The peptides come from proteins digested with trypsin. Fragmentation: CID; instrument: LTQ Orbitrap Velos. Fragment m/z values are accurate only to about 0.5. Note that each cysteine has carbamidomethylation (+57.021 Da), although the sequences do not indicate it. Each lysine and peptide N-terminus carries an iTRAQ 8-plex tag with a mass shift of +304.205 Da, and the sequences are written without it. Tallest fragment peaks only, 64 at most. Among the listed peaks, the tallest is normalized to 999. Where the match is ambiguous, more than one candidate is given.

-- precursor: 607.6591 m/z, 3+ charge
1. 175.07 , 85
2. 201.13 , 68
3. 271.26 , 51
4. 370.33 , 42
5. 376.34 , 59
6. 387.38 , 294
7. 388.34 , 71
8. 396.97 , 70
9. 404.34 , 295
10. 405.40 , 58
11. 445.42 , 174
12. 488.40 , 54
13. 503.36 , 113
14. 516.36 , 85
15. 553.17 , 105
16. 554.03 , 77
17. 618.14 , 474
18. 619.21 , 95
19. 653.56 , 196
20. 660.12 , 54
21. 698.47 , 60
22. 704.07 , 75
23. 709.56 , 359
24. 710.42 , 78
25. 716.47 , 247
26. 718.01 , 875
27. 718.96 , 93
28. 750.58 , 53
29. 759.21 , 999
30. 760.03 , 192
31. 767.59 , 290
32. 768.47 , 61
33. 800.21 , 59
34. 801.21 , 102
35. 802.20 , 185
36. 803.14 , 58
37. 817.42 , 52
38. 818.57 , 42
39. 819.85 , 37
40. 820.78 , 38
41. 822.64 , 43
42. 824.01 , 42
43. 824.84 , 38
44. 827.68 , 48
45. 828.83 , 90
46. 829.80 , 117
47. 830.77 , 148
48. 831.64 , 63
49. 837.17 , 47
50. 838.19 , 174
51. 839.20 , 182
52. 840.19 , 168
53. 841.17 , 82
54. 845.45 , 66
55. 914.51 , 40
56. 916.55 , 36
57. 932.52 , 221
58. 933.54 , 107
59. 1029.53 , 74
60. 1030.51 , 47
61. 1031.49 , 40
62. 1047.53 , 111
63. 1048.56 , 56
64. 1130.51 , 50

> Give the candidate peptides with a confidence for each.
VVDRDSEEAEVIR
Posterior probability: 0.99

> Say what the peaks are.
y1 +R at 175.07; y3 +VI at 387.38; y4 +E at 516.36; y6 +EA at 716.47; y7 +E at 845.45; y8 +S at 932.52; y9 +D at 1047.53; y12 2+ +VDR at 709.56; b1 +V at 404.34; b2 +V at 503.36; b5 2+ +DRD at 445.42; b7 2+ +SE at 553.17; b8 2+ +E at 618.14; b9 2+ +A at 653.56; b10 2+ +E at 718.01; b11 2+ +V at 767.59; b12 2+ +I at 824.01; y2-NH3 at 271.26; y3-NH3 at 370.33; y6-H2O at 698.47; y8-H2O at 914.51; y9-H2O at 1029.53; a1 at 376.34; y3 isotope at 388.34; b1 isotope at 405.40; y8 isotope at 933.54; y9 isotope at 1048.56

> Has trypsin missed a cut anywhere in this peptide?
1 (after R4).

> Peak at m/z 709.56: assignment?
Peak at m/z 709.56, assigned y12 2+: the last 12 residues (VDRDSEEAEVIR), charge 2+.

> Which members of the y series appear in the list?
y1, y3, y4, y6, y7, y8, y9 and y12.